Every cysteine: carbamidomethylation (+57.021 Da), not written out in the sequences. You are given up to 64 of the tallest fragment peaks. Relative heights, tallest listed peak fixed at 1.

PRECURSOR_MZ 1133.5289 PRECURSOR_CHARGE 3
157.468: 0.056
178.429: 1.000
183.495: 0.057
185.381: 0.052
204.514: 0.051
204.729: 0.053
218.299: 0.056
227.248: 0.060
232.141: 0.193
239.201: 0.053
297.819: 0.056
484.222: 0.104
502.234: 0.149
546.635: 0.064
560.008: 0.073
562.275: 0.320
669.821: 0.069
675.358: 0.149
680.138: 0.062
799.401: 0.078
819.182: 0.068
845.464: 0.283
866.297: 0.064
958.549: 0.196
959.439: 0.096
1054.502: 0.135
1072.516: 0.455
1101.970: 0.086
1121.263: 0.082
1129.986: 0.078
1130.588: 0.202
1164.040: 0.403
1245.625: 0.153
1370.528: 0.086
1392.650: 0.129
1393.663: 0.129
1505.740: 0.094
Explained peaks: 232.141 is y2, 562.275 is y5, 675.358 is y6, 845.464 is y8, 958.549 is y9, 1130.588 is y11, 1245.625 is y12, 1392.650 is y13, 1505.740 is y14, 1164.040 is y22^2+, 502.234 is b5, 799.401 is b8, 959.439 is b9, 1072.516 is b10, 484.222 is b5-H2O, 1054.502 is b10-H2O, 1393.663 is y13 13C
Candidate: M[+15.9949]GPTVSPICLPGTSSDYNLM[+15.9949]DGDLGLISGWGR 90%
Molecular formula: C145H228N38O50S3
Error: +0.6 ppm
Backbone bonds with an ion: 13 of 31
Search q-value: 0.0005
Taxon: Homo sapiens
Precursor neutral mass: 3397.565 Da

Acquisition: Source species: Homo sapiens. Recorded for this sample: material: synovial fluid, immunoprecipitated; clinical group: rheumatoid arthritis. Digestion of the proteins employed trypsin. How were the spectra acquired? On Orbitrap Fusion Lumos, using HCD.